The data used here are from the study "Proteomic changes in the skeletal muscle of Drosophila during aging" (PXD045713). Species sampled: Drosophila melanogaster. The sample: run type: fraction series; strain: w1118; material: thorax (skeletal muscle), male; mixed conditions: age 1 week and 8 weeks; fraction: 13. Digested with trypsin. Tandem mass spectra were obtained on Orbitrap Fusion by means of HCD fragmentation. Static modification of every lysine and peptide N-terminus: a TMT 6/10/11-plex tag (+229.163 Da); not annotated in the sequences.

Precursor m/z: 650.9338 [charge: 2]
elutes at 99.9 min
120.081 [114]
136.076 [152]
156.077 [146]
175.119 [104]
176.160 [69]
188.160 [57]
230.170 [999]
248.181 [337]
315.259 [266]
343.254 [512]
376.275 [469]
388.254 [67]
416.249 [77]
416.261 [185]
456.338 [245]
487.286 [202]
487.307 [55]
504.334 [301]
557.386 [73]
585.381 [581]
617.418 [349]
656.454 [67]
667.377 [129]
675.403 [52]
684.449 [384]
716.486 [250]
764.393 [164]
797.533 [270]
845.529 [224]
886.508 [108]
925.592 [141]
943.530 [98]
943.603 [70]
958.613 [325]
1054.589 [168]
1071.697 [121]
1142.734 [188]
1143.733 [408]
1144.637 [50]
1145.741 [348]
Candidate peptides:
* LLEVLQK (confidence 75%)
* LLEVIQK (confidence 20%)
I/L variants: identical fragment masses.
Neutral mass: 1299.853 Da
Explained peaks for the first candidate:
ion	m/z
tag ion	230.170
b3+	585.381
b1+	343.254
y1+	376.275
b4+	684.449
y3+	617.418
y6+	958.613
y2+	504.334
b5+	797.533
a1+	315.259
y4+	716.486
b2+	456.338
y5+	845.529
b6+	925.592
a3+	557.386
a4+	656.454
y2-NH3+	487.307